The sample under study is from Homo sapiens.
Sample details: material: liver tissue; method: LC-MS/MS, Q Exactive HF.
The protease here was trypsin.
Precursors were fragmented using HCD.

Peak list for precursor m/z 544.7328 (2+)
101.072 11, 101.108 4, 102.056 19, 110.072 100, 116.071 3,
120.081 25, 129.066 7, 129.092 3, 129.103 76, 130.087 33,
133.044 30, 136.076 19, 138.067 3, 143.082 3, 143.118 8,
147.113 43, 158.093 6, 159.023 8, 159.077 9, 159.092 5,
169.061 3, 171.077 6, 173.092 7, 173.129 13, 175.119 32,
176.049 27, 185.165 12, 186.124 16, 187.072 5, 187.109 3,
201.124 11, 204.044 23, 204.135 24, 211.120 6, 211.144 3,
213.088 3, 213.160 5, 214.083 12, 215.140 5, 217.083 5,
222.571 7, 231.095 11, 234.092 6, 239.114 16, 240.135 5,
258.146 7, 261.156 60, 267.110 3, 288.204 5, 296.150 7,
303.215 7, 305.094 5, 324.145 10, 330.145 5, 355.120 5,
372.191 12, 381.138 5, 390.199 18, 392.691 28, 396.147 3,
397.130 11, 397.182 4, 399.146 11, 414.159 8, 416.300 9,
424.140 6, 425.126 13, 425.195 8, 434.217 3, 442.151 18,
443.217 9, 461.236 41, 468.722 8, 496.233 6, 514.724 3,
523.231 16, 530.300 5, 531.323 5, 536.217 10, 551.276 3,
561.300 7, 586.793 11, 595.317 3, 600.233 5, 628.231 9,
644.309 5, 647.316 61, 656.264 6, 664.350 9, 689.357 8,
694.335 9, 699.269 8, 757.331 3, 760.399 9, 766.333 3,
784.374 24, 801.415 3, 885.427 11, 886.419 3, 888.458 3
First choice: (+43.01)-C(+57.02)THWAEGGK (confident, 99%)
Modified residues: carbamylation on the N-terminus and carbamidomethylation on C1; Chemical formula: C45H65N15O15S; Calculated mass: 1087.4505 Da; Explained intensity: 64%; Bond coverage: 8 of 8; From protein: C-1-tetrahydrofolate synthase, cytoplasmic (MTHFD1, P11586); Position in protein: 785-793; Order not fixed by the main ion series: none
Fragment annotation: 147.113 (y1 +K), 204.135 (y2 +G), 261.156 (y3 +G), 390.199 (y4 +E), 461.236 (y5 +A), 647.316 (y6 +W), 784.374 (y7 +H), 392.691 (y7++), 885.427 (y8 +T), 443.217 (y8++), 204.044 (b1 +(+43.01)-C(+57.02)), 305.094 (b2 +T), 442.151 (b3 +H), 628.231 (b4 +W), 699.269 (b5 +A), 129.103 (y1-H2O), 130.087 (y1-NH3), 186.124 (y2-H2O), 187.109 (y2-NH3), 372.191 (y4-H2O), 424.140 (b3-H2O), 176.049 (a1), 414.159 (a3), 600.233 (a4), 536.217 (prec-NH3++), 159.077 (int. EG-CO), 169.061 (int. EG-H2O), 187.072 (int. EG), 211.120 (int. TH-CO), 239.114 (int. TH), 296.150 (int. HW-CO), 324.145 (int. HW), 425.195 (int. THW), 496.233 (int. THWA), 101.108 (imm K), 102.056 (imm E), 110.072 (imm H), 133.044 (imm C(cam)), 159.092 (imm W)